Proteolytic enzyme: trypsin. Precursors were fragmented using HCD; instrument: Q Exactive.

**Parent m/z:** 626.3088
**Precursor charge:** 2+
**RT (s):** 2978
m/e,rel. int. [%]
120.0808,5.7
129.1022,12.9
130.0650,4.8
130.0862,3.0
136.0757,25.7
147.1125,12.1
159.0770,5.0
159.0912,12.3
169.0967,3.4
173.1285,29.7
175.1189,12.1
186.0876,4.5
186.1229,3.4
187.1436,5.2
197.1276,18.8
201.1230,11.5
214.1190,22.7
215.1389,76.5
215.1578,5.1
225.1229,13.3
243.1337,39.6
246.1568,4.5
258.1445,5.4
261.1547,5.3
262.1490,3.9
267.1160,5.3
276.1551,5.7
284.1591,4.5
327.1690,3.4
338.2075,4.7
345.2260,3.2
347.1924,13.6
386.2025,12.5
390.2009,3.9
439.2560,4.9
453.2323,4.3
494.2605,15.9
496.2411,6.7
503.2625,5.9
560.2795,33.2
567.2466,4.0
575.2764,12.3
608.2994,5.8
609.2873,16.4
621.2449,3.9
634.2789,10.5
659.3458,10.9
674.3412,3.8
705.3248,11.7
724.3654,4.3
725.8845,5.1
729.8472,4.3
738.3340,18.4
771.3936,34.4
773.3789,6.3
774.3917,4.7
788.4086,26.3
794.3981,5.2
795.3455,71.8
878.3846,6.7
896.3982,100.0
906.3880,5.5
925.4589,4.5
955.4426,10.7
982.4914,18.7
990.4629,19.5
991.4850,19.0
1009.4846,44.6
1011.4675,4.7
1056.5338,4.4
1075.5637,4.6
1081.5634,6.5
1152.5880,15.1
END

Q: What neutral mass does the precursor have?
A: M = (m/z − 1.00728) × 2 = 1250.603 Da.

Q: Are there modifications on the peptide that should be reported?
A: No, none to report.

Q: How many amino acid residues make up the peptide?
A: It has 11 residues.

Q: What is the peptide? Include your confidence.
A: ELLTGEDFAEK - secure, 99%

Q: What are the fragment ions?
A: y1 = 147.1125, y2 = 276.1551, y3 = 347.1924, y4 = 494.2605, y5 = 609.2873, y6 = 738.3340, y7 = 795.3455, y8 = 896.3982, y9 = 1009.4846, b2 = 243.1337, y1-H2O = 129.1022, y1-NH3 = 130.0862, y2-H2O = 258.1445, y8-H2O = 878.3846, y9-H2O^2+ = 496.2411, b2-H2O = 225.1229, b3-H2O = 338.2075, b4-H2O = 439.2560, a2 = 215.1389, internal TG = 159.0770, F immonium = 120.0808